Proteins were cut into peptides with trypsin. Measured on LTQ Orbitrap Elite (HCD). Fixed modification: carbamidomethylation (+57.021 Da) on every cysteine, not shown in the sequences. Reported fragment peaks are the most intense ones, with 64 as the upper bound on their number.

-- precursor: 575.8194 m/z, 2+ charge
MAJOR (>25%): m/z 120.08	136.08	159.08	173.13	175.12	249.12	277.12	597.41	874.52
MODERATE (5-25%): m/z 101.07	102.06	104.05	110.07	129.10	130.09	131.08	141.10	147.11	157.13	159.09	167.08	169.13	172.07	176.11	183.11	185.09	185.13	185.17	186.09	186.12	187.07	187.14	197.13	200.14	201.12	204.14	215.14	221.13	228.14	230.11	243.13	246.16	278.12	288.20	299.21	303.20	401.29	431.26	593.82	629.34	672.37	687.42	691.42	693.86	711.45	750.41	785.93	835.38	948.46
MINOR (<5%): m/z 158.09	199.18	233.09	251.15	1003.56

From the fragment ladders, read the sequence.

At charge 2+, a precursor m/z of 575.8194 gives a neutral mass of 1149.624 Da.

y series read C-terminus first; origin at water plus a proton (19.018):
y1 175.12: +156.10 = R
y2 288.20: +113.08 = L/I
y3 401.29: +113.09 = L/I
y5 597.41: +196.12 = a mass that would fit P + V
y6 711.45: +114.04 = N
y7 874.52: +163.07 = Y
y8 1003.56: +129.04 = E
Intact peptide (MH+) less the final y ion: 147.07 = F

From these steps alone: FEYN<gap 196.12>LLR. Leu and Ile weigh the same, so both are written L.

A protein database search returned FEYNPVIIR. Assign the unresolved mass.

The gap of 196.12 is PV, calculated 196.121.
Peptide mass: 1149.618 Da (calculated).

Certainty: confident, 99%
Peak labels:
y1 175.12
y2 288.20
y3 401.29
y5 597.41
y5++ 299.21
y6 711.45
y7 874.52
y8 1003.56
b2 277.12
y1-NH3 158.09
a2 249.12
E immonium 102.06
F immonium 120.08
Y immonium 136.08